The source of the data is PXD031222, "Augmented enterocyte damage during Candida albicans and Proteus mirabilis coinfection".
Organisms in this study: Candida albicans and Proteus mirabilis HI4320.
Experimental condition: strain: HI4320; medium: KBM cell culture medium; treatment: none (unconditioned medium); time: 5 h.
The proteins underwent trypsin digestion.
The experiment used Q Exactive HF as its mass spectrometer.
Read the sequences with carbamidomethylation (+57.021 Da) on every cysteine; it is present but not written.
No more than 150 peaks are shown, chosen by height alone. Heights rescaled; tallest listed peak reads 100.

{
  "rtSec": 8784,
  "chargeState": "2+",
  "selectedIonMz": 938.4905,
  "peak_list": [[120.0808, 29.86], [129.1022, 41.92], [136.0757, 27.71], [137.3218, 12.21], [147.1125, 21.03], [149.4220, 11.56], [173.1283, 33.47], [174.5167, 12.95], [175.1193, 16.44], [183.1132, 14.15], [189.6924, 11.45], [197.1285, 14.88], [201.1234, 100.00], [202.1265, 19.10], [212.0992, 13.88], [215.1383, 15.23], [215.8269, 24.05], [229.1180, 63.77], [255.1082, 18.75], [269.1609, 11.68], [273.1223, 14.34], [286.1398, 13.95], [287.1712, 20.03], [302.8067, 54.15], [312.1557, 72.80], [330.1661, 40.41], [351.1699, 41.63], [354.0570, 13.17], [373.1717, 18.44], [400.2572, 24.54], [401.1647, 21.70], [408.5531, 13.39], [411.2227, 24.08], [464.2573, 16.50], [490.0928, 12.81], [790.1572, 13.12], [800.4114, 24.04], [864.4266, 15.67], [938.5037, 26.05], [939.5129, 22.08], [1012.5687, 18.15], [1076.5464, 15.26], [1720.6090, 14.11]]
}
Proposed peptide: DLTVGNTVLVDDGLIGM(+15.99)K
Conf.: 90%
Runners-up: none found
Modified residues: oxidation on M17 | Elemental formula: C80H138N20O29S | Monoisotopic mass: 1874.9659 Da | Backbone bonds with an ion: 7 of 17 | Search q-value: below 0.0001 | Order not shown by the fragments: D1-L2, V4-V8, L9-V10, D11-L14, G16-M17
Ion assignments: y1-H2O at 129.1022 | y1 at 147.1125 | LT-H2O internal at 197.1285 | a2 at 201.1234 | a2 iso1 at 202.1265 | LT internal at 215.1383 | b2 at 229.1180 | DGL internal at 286.1398 | y3-CH4SO at 287.1712 | b3-H2O at 312.1557 | b3 at 330.1661 | y3 at 351.1699 | y4-CH4SO at 400.2572 | DDGL internal at 401.1647 | b4-H2O at 411.2227 | y4 at 464.2573 | b8 at 800.4114 | y8 at 864.4266 | b10 at 1012.5687